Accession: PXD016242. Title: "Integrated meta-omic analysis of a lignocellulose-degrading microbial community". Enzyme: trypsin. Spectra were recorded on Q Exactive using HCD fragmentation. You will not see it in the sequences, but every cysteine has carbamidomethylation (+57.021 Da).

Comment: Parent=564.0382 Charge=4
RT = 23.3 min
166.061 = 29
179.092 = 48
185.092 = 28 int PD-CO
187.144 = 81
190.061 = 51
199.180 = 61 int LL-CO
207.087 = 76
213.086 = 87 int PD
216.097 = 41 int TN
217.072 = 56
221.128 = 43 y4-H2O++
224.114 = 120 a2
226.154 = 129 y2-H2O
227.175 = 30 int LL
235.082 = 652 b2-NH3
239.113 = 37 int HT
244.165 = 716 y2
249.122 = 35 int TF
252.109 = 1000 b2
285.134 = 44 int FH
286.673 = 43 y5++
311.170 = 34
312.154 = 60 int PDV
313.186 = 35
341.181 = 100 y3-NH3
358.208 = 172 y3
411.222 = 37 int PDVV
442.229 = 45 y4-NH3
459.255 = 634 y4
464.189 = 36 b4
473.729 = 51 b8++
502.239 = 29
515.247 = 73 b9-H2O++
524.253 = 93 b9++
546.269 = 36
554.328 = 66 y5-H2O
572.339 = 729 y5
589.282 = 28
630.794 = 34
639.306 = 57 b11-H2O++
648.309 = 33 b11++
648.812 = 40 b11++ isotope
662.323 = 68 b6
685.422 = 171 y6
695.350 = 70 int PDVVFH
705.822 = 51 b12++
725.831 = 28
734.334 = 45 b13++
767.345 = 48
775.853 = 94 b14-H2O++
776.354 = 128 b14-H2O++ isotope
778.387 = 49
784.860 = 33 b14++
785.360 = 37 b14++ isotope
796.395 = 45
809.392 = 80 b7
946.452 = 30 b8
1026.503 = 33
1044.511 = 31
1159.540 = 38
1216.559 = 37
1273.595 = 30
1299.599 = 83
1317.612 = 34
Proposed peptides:
#1 NHPDVVFHTFTN[Deamidated]GTLLTNPK, 0.95
Chemical formula: C102H153N27O31 | Monoisotopic mass: 2252.1226 Da | Precursor error: +0.5 ppm | Backbone bonds with an ion: 14 of 19 | Observed mass: 2252.124 Da